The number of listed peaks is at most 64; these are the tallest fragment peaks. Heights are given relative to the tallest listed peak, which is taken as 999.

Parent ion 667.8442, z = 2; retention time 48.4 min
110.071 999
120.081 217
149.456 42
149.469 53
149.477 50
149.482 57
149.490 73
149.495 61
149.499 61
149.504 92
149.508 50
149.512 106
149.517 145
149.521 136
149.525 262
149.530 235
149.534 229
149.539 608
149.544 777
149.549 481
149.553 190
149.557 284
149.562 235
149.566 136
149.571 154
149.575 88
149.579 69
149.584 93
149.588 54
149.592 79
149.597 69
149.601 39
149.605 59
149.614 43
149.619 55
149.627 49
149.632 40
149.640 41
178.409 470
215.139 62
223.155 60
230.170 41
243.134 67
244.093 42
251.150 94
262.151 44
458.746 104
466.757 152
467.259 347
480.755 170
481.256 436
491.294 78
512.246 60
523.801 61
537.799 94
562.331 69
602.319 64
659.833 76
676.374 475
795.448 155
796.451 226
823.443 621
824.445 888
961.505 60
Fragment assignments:
* 110.071 = imm H
* 120.081 = imm F
* 244.093 = y2-H2O+
* 480.755 = b5++
* 491.294 = b1+
* 512.246 = y4+
* 562.331 = b2+
* 676.374 = b3+
* 795.448 = a4+
* 823.443 = b4+
Leading candidate: (tmtpro)-WANFHLEN (0.95)
Matched intensity: 25%; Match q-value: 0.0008; Peptide ends: one end was not made by the enzyme

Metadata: The sample originates from Homo sapiens. Recorded for this sample: strain: HCT116; material: cell lysate; extract: soluble fraction after 48-58 °C heat gradient; multiplexed treatments: water control, O-acetyl-ADP-ribose, ADP-ribose, nicotinamide, NAD, AMP (1 mM each). Protease for the digest: trypsin. MS/MS on Orbitrap Fusion Lumos, fragmentation by HCD.